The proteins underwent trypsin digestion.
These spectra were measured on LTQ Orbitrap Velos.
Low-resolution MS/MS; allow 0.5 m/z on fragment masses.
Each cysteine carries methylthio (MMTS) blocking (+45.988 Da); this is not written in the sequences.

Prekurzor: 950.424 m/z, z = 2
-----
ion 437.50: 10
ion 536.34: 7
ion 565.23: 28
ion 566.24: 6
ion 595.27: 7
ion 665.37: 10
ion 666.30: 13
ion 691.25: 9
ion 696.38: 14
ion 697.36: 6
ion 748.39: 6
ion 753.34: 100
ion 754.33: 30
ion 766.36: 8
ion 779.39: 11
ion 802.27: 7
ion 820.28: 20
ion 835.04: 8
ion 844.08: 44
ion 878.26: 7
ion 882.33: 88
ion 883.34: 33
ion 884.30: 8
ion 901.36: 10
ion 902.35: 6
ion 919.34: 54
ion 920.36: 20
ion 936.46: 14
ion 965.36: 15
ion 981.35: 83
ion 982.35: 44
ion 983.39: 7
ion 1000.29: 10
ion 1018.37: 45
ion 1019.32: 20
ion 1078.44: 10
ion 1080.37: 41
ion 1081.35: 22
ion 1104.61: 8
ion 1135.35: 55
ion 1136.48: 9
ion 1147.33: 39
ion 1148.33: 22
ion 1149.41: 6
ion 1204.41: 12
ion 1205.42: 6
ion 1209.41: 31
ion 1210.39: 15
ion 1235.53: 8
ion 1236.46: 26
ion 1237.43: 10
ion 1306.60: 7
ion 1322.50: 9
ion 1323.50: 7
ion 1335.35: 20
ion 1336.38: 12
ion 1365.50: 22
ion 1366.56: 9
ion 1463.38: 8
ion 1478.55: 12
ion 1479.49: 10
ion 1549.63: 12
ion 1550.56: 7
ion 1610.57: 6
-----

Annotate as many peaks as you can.
565.23 is y4 | 696.38 is y5 +M | 753.34 is y6 +G | 882.33 is y7 +E | 981.35 is y8 +V | 1080.37 is y9 +V | 1209.41 is y10 +E | 1322.50 is y11 +L | 691.25 is b6 | 820.28 is b7 +E | 919.34 is b8 +V | 1018.37 is b9 +V | 1147.33 is b10 +E | 1204.41 is b11 +G | 1335.35 is b12 +M | 1463.38 is b13 +Q | 1610.57 is b14 +F | 1549.63 is y13-NH3 | 802.27 is b7-H2O | 901.36 is b8-H2O | 1000.29 is b9-H2O | 566.24 is y4 13C | 697.36 is y5 13C | 754.33 is y6 13C | 883.34 is y7 13C | 902.35 is b8-H2O 13C | 920.36 is b8 13C | 982.35 is y8 13C | 1019.32 is b9 13C | 1081.35 is y9 13C | 1148.33 is b10 13C | 1205.42 is b11 13C | 1210.39 is y10 13C | 1323.50 is y11 13C | 1336.38 is b12 13C | 1550.56 is y13-NH3 13C

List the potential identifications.
GFEDELEVVEGMQFDR, 0.99